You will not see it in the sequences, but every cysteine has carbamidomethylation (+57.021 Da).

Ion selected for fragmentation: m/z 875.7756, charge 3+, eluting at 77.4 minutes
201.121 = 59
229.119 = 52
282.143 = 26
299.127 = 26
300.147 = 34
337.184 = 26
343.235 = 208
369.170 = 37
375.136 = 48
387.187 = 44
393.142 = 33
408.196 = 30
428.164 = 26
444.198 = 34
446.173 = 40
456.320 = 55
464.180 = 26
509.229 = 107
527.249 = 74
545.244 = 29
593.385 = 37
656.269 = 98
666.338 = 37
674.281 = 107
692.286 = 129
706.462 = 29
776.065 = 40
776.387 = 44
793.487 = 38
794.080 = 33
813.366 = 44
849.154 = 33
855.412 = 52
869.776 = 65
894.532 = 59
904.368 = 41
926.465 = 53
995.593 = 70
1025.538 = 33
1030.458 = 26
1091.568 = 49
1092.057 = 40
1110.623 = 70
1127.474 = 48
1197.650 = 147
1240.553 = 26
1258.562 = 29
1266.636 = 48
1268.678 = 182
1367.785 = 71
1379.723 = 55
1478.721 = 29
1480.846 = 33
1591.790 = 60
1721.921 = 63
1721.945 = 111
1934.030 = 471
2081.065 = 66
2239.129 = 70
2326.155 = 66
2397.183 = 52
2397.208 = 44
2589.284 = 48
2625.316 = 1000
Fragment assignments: {"201.12": "a2+", "229.12": "b2+", "282.14": "b3-H2O+", "343.24": "y3+", "369.17": "b4-H2O+", "387.19": "b4+", "393.14": "int(SGTM[Oxidation])", "456.32": "y4+", "527.25": "b6-H2O+", "593.39": "y5+", "674.28": "b7-H2O+", "692.29": "b7+", "706.46": "y6+", "776.07": "y23+++", "793.49": "y7+", "869.78": "precursor-H2O+++", "894.53": "y8+", "904.37": "b9+", "995.59": "y9+", "1091.57": "y21++", "1110.62": "y10+", "1127.47": "b12-H2O+", "1197.65": "y11+", "1240.55": "b13-H2O+", "1258.56": "b13+", "1268.68": "y12+", "1480.85": "y14+", "1721.95": "y17+", "1934.03": "y19+", "2081.07": "y20+", "2239.13": "y22+", "2326.16": "y23+", "2397.21": "y24+", "2625.32": "precursor+"}
Suggested sequence: EVASGTM[Oxidation]PDPGSLVASDTTSLHIPVK
How sure: 0.99
Mods: oxidation on M7 | Calculated monoisotopic mass: 2624.3003 Da | Intensity explained: 73% | Bonds covered: 19 of 25 | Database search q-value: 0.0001

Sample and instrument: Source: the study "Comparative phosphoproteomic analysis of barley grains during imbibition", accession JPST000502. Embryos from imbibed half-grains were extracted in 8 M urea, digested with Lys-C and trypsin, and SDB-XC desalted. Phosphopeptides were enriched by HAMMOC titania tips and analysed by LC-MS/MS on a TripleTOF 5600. Experimental condition: organism: Hordeum vulgare; strain: Golden Promise; material: embryo; extract: phosphopeptide enrichment (HAMMOC, titania). The protease here was trypsin. MS used: TripleTOF 5600.